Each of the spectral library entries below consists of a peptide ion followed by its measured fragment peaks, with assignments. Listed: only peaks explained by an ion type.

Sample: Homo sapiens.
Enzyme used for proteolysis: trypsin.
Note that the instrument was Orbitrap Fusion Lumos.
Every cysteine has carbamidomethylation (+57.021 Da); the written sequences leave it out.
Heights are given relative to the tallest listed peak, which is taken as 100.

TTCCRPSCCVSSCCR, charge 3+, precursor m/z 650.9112
> 133.0432 <14.79> = Imm-C(cam)
> 175.1080 <27.81> = a2
> 175.1184 <1.89> = y1
> 185.0923 <3.83> = b2-18
> 203.1028 <19.25> = b2
> 262.0857 <1.96> = TC internal
> 321.0687 <1.65> = CC internal
> 335.1260 <2.38> = y5^2
> 335.1499 <1.97> = y2
> 345.1228 <3.26> = b3-18
> 477.1672 <5.57> = y3-18
> 495.1809 <6.27> = y3
> 512.1948 <2.06> = b8^2
> 582.2125 <15.94> = y4
> 592.2106 <5.22> = b9^2
> 617.2287 <2.42> = y14^3
> 636.7338 <3.69> = y10^2
> 644.9083 <2.47> = precursor-18^3
> 645.2413 <3.38> = precursor-17^3
> 661.2564 <2.23> = b5-18
> 669.2454 <70.17> = y5
> 679.2662 <5.15> = b5
> 714.7845 <8.86> = y11^2
> 768.3141 <17.08> = y6
> 786.2910 <1.74> = y12-17^2
> 794.8004 <34.23> = y12^2
> 863.3521 <2.37> = b7
> 865.8117 <2.92> = y13-18^2
> 866.3066 <5.57> = y13-17^2
> 874.8160 <100.00> = y13^2
> 916.3342 <3.02> = y14-18^2
> 925.3398 <14.64> = y14^2
> 928.3443 <9.46> = y7
> 1023.3726 <2.61> = b8
> 1088.3757 <1.96> = y8
> 1175.4098 <1.63> = y9
> 1183.4139 <2.86> = b9
> 1272.4597 <3.94> = y10
Est. probability: 99%